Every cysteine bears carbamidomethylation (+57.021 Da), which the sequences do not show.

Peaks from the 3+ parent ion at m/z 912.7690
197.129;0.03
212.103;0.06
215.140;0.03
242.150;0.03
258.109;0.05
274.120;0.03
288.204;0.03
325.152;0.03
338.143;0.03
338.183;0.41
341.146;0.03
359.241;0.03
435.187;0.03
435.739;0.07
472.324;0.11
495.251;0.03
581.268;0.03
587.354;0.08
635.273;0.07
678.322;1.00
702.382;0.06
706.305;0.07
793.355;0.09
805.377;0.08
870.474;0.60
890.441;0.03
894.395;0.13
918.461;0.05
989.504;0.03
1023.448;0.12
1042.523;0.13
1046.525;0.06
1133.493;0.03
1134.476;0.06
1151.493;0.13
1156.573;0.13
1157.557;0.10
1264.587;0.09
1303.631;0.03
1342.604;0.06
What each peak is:
y2 +YR: 338.183
y5 +GAD: 581.268
y6 +P: 678.322
y7 +D: 793.355
y8 +T: 894.395
y9 +E: 1023.448
y10 +Q: 1151.493
y11 +I: 1264.587
y10-H2O: 1133.493
y10-NH3: 1134.476
b12-NH3: 1342.604
TL-H2O internal: 197.129
TL internal: 215.140
LQ internal: 242.150
QE internal: 258.109
DPGA internal: 341.146
Proposed peptide: NLGMNCQQALQTLIQETDPGADYR (very likely, 90%)
PTMs: only the fixed ones
Theoretical neutral mass: 2735.2643 Da
Precursor mass error: +7.6 ppm
Share of listed intensity explained: 54%
From protein: Golgi apparatus protein 1 (GLG1, Q92896)
Position in protein: 475-498

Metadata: Organism: Homo sapiens. Sample conditions: material: colon mucosa biopsy (sigmoid); clinical group: healthy control; method: nanoLC C18, Q Exactive Plus, positive DDA, label-free. Spectra were acquired by HCD fragmentation.